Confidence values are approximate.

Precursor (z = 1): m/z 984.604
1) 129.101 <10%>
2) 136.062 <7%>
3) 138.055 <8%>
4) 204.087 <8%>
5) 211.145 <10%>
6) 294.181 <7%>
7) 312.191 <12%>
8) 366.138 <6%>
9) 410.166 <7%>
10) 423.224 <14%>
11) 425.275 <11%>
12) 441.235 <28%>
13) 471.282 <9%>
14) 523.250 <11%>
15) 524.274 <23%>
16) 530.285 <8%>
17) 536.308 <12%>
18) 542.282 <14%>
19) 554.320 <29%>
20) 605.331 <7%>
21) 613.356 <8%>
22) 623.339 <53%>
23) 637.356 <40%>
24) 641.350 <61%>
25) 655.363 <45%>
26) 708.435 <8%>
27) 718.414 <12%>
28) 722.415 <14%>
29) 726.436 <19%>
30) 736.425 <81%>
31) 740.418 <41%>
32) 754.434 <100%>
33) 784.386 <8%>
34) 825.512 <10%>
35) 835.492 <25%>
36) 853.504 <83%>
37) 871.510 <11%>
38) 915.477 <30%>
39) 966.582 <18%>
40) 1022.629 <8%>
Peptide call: IPLTETVVL (fairly confident, 95%)
Modified residues: none | Formula: C46H81N9O14 | Calculated monoisotopic mass: 983.5903 Da | Backbone bonds with an ion: 7 of 8 | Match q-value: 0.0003 | Taxon: Homo sapiens | Order not shown by the fragments: L3-T4
Identified fragments:
1) 129.101 <10%> [?]
2) 136.062 <7%> [?]
3) 138.055 <8%> [?]
4) 204.087 <8%> [?]
5) 211.145 <10%> [b2]
6) 294.181 <7%> [int PLT-H2O]
7) 312.191 <12%> [int PLT]
8) 366.138 <6%> [?]
9) 410.166 <7%> [?]
10) 423.224 <14%> [?]
11) 425.275 <11%> [b4]
12) 441.235 <28%> [int PLTE]
13) 471.282 <9%> [?]
14) 523.250 <11%> [?]
15) 524.274 <23%> [?]
16) 530.285 <8%> [?]
17) 536.308 <12%> [b5-H2O]
18) 542.282 <14%> [int PLTET]
19) 554.320 <29%> [b5]
20) 605.331 <7%> [?]
21) 613.356 <8%> [?]
22) 623.339 <53%> [?]
23) 637.356 <40%> [b6-H2O]
24) 641.350 <61%> [int PLTETV]
25) 655.363 <45%> [b6]
26) 708.435 <8%> [?]
27) 718.414 <12%> [?]
28) 722.415 <14%> [?]
29) 726.436 <19%> [a7]
30) 736.425 <81%> [b7-H2O]
31) 740.418 <41%> [?]
32) 754.434 <100%> [b7]
33) 784.386 <8%> [?]
34) 825.512 <10%> [a8]
35) 835.492 <25%> [b8-H2O]
36) 853.504 <83%> [b8]
37) 871.510 <11%> [y8]
38) 915.477 <30%> [?]
39) 966.582 <18%> [precursor-H2O]
40) 1022.629 <8%> [?]

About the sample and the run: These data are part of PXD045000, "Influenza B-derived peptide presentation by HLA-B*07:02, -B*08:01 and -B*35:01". Taxon: Homo sapiens. The sample: strain: C1R.B*35:01; material: B-lymphoblastoid cells; genotype: transfected with HLA-B*35:01; treatment: uninfected; extract: HLA class I peptides immunopurified with W6/32 antibody; fraction: pool 8. Keep in mind that nobody digested this sample with a protease before measuring it. The instrument used was Q Exactive.